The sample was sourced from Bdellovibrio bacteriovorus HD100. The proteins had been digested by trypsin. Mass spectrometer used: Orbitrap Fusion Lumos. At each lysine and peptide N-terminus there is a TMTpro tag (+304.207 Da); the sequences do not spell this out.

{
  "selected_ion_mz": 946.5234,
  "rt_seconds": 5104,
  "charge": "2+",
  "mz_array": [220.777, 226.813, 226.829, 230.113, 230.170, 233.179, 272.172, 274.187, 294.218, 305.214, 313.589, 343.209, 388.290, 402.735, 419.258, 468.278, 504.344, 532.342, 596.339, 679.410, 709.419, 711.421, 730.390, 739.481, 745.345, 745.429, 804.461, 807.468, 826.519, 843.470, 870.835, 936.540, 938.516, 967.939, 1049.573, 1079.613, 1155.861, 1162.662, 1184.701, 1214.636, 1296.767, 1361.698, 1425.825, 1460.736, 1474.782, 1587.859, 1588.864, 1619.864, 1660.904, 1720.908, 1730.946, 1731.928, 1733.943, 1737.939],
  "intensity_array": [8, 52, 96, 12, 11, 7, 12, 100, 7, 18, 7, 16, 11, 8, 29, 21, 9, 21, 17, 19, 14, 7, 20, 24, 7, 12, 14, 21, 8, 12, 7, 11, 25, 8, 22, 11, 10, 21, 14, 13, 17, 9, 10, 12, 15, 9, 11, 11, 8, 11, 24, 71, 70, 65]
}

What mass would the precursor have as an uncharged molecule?
In daltons, 1891.032, from (m/z − 1.00728) × 2.

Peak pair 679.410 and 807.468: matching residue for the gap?
Taking the difference yields 128.058, in agreement with glutamine (Q), residue mass 128.059.

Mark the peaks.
{"274.187": "y2+ +VR", "730.390": "y6+", "843.470": "y7+ +I", "419.258": "b1+ +N", "532.342": "b2+ +L", "679.410": "b3+ +F", "807.468": "b4+ +Q", "1049.573": "b6+ +QN", "1162.662": "b7+ +I", "504.344": "a2+", "305.214": "cleaved tag"}

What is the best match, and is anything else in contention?
NLFQQNIPLMDVR
How sure: firm